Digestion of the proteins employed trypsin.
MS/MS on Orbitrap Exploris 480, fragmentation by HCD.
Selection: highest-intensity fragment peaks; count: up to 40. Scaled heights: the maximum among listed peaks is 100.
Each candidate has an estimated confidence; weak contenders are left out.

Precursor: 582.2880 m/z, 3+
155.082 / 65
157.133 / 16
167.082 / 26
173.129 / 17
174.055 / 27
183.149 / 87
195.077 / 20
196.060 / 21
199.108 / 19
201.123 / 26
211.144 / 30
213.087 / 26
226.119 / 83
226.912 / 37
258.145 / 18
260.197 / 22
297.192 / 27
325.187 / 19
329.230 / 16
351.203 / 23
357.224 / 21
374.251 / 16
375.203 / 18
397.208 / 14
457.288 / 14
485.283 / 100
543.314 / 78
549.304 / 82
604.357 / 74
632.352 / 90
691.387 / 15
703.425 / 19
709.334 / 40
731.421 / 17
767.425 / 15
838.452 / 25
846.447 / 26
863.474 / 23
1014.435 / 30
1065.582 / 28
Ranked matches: {"RSIQFVDW[Trp->Kynurenin]C[Carbamidomethyl]PTGFK": "fairly confident, 90%"}
Chemical formula: C79H117N21O22S | Calculated mass: 1743.8403 Da | Explained intensity: 42% | Bonds covered: 8 of 13 | Stretches of unproven order: R1-I3, P10-T11, G12-K14
Matched peaks: 351.203 -> y3 | 549.304 -> y5 | 709.334 -> y6 | 1014.435 -> y8 | 357.224 -> b3 | 485.283 -> b4 | 632.352 -> b5 | 731.421 -> b6 | 846.447 -> b7 | 329.230 -> a3 | 457.288 -> a4 | 604.357 -> a5 | 703.425 -> a6 | 375.203 -> internal QFV